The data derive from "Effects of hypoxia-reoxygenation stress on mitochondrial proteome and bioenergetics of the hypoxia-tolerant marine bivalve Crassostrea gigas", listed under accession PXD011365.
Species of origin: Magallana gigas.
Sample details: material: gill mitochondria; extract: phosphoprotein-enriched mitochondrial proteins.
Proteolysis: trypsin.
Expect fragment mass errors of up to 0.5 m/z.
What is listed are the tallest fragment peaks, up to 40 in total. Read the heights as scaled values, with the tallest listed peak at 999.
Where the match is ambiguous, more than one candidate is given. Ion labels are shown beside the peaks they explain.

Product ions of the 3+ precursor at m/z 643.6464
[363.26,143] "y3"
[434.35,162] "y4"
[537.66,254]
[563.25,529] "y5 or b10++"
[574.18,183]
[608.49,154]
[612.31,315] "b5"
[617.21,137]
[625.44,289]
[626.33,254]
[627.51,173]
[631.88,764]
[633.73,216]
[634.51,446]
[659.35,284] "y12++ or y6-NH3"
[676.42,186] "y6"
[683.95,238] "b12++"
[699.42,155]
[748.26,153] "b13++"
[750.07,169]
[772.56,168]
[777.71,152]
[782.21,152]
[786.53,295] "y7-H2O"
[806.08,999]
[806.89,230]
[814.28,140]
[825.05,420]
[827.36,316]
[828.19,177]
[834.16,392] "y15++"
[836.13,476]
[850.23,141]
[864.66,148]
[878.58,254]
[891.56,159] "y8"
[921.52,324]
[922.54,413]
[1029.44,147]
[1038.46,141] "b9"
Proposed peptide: YVSDFPETVSQIEATSR - highly likely
PTMs: none | Calculated monoisotopic mass: 1927.9163 Da | Backbone bonds with an ion: 7 of 16 | Protein: Peroxisomal membrane protein PEX16 (A0A8W8NBN0) | Protein positions: 21-37 | Observed mass: 1927.917 Da | Residues the ladder does not order: Y1-V2, S3-F5, P6-V9, S10-Q11, T15-R17